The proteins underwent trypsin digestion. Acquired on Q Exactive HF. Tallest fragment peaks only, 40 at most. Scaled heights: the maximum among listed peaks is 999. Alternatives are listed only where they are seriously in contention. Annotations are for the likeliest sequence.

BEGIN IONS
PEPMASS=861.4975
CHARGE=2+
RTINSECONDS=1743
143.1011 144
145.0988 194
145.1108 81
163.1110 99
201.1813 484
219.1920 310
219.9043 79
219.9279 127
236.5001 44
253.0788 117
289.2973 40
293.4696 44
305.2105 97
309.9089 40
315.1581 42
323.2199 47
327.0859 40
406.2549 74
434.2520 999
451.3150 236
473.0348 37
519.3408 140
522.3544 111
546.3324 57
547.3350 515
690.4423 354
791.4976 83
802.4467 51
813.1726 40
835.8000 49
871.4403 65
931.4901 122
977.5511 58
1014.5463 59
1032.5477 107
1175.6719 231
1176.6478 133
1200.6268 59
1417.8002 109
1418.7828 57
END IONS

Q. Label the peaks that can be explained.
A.
- 451.3150: y1+ +K(itraq8)
- 522.3544: y2+ +A
- 690.4423: y4+ +PA
- 791.4976: y5+ +T
- 977.5511: y7+ +GE
- 1175.6719: y9+ +PT
- 434.2520: b1+ +(itraq8)-E
- 547.3350: b2+ +L
- 802.4467: b5+ +PTG
- 931.4901: b6+ +E
- 1032.5477: b7+ +T
- 1200.6268: b9+ +PA
- 1014.5463: b7-H2O+
- 406.2549: a1+
- 519.3408: a2+
- 305.2105: whole tag

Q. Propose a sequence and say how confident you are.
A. (itraq8)-ELPTGETPAAK(itraq8) - 0.99

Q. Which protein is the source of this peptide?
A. Cationic amino acid transporter (C7M84_020301, A0A423U913), residues 58 to 68.